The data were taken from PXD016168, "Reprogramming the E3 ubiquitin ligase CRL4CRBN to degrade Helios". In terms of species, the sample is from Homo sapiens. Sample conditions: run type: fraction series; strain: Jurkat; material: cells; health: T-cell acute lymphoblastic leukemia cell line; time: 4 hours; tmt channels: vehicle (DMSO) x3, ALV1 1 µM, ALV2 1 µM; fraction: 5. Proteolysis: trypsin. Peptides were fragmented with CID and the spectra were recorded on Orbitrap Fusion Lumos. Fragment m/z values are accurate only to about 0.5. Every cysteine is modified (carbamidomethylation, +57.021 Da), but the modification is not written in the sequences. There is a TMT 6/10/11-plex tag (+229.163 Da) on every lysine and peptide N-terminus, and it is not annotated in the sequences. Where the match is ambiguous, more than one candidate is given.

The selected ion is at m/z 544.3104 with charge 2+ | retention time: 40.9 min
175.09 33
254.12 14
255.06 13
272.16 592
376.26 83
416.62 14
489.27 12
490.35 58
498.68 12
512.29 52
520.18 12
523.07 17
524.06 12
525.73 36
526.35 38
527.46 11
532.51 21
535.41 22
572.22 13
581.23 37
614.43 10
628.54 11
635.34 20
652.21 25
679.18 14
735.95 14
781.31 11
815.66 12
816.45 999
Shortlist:
#1 MIINDPR | 60%
#2 none of these | 40%
Annotated peaks: 816.45 b5, 272.16 y2, 175.09 y1, 535.41 precursor-H2O^2